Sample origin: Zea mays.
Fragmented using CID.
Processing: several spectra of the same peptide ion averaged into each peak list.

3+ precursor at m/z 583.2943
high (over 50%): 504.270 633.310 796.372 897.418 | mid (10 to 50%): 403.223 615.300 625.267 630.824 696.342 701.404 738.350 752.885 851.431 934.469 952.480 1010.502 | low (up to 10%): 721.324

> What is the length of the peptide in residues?
Peptide length = 14 residues.

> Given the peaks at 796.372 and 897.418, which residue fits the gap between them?
The observed gap, 101.046, agrees with the residue mass of threonine (T), 101.048.

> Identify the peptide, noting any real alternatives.
DQLMHLLTYETVER
Confidence: 0.99

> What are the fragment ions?
| m/z | ion |
|---|---|
| 403.223 | y3+ |
| 504.270 | y4+ |
| 615.300 | y5-H2O+ |
| 625.267 | b5+ |
| 630.824 | y10++ |
| 633.310 | y5+ |
| 696.342 | y11++ |
| 721.324 | b6-NH3+ |
| 738.350 | b6+ |
| 752.885 | y12++ |
| 796.372 | y6+ |
| 851.431 | b7+ |
| 897.418 | y7+ |
| 934.469 | b8-H2O+ |
| 952.480 | b8+ |
| 1010.502 | y8+ |

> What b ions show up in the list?
b5, b6, b7 and b8.

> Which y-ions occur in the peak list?
y3, y4, y5, y6, y7, y8, y10, y11 and y12.

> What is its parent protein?
Chorismate mutase 1, chloroplastic (CM1, B4FNK8), residues 237 to 250.

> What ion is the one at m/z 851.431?
The ion b7+ accounts for m/z 851.431: the first 7 residues (DQLMHLL), charge 1+.